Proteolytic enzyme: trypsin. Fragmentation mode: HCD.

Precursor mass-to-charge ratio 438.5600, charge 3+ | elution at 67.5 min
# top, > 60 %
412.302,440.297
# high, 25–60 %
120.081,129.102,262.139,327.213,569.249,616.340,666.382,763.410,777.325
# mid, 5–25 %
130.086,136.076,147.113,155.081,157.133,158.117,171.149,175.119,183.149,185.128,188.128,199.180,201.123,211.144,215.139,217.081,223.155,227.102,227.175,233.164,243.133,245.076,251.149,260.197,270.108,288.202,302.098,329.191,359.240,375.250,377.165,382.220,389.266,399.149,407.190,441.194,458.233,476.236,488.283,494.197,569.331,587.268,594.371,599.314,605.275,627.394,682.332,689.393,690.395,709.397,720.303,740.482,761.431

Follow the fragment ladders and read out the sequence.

The precursor has m/z 438.5600 and charge 3+, which gives a neutral mass of 1312.658 Da.

Stepping through the y ions from the C-terminus, beginning from water plus a proton (19.018):
y1 147.113: +128.095 = K
y2 262.139: +115.026 = maybe D
y3 377.165: +115.026 = D
y4 476.236: +99.071 = V
y5 605.275: +129.039 = E
y6 720.303: +115.028 = D
y7 777.325: +57.022 = G
What is left from the last y ion to MH+: 536.34 = a gap, left open

From a start of one proton (1.007), the b ions read from the N-terminal end:
b(n) 327.213: +326.206 = a gap, left open
b(n) 440.297: +113.084 = L/I
b(n) 594.371: +154.074 = a gap (could be G + P, in either order)
b(n) 709.397: +115.026 = D

Joining the ladders at b 440.297 and y 777.325: 97.05 = P

The steps fix <gap 326.206>LPGDEVD<gap 115.026>K, where a mass stands for residues that they leave open. L is written for L/I.

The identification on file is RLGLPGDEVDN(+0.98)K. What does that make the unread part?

- RLG: calculated 326.207, observed 326.206
- N(+0.98): calculated 115.027, observed 115.026
Whole peptide: calculated 1312.662 Da, measured 1312.658.

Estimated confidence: firm, 99%
Labelled peaks:
| m/z | ion |
|---|---|
| 440.297 | b4 |
| 412.302 | a4 |
| 327.213 | b3 |
| 262.139 | y2 |
| 129.102 | y1-H2O |
| 777.325 | y7 |
| 147.113 | y1 |
| 377.165 | y3 |
| 270.108 | int PGD |
| 130.086 | y1-NH3 |
| 709.397 | b7 |
| 476.236 | y4 |
| 720.303 | y6 |
| 605.275 | y5 |
| 594.371 | b6 |
| 399.149 | int PGDE |
| 587.268 | y5-H2O |
| 302.098 | int GDE |